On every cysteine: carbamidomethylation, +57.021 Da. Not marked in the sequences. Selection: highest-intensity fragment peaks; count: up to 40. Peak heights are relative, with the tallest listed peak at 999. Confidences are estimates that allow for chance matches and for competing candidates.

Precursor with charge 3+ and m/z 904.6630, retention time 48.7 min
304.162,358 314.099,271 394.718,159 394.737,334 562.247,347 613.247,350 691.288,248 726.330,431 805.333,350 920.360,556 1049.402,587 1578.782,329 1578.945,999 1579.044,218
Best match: GDS(+79.97)IEEILADS(+79.97)EDEEDNEEEER, probability 0.90
Modified residues: phosphorylation on S3 and phosphorylation on S11 | Molecular formula: C100H156N26O58P2 | Calculated mass: 2710.9532 Da | Share of listed intensity explained: 58% | Bond coverage: 6 of 21 | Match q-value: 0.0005 | From protein: RRP12-like protein (RRP12, Q5JTH9) | Protein positions: 1070-1091 | Measured neutral mass: 2710.967 Da
Interpreted peaks: 304.162 is y2, 562.247 is y4, 691.288 is y5, 805.333 is y6, 920.360 is y7, 1049.402 is y8, 613.247 is b6-H3PO4, 726.330 is b7-H3PO4

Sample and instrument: Organism of origin: Homo sapiens. The sample: strain: U2OS; material: cells; genotype: stable HA-RelA expression; treatment: etoposide; dose: 50 µM; time: 60 min; medium: DMEM with 10% FBS; extract: anti-HA RelA immunoprecipitation, TiO2 phosphopeptide enrichment. The sample was digested using trypsin. The measurements used Q Exactive HF as the mass spectrometer and HCD for fragmentation.